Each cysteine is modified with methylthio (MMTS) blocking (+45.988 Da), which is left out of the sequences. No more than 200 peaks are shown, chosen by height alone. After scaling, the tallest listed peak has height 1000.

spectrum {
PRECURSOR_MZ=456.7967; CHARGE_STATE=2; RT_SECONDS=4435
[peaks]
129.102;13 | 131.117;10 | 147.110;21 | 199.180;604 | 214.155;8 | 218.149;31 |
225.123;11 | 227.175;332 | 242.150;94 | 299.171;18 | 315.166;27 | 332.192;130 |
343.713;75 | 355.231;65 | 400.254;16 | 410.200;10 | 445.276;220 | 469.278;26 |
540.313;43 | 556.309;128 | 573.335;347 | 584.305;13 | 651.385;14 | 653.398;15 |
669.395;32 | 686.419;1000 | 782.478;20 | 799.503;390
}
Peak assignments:
ion	m/z
y2 +AK	218.149
y3 +N	332.192
y4 +L	445.276
y5 +Q	573.335
y6 +I	686.419
y6 2+	343.713
y7 +L	799.503
y7 2+	400.254
b2 +IL	227.175
y1-H2O	129.102
y3-NH3	315.166
y5-NH3	556.309
y6-NH3	669.395
y7-NH3	782.478
a2	199.180
int(IQ-CO)	214.155
int(IQ)	242.150
int(LNA)	299.171
int(LIQ)	355.231
int(IQLN)	469.278
Interpretation: ILIQLNAK [0.95]
Precursor error: -1.7 ppm | Intensity explained: 96% | Cleavages seen: 6 of 7

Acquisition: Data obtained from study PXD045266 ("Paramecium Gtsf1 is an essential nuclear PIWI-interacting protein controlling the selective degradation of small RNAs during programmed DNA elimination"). The sample was taken from Paramecium triaurelia. Conditions of this sample: strain: 51; material: whole cells; time: about 1.5 h before onset of autogamy; extract: anti-FLAG immunoprecipitation. Protein digestion was performed with trypsin. Mass spectrometer used: LTQ Orbitrap Elite.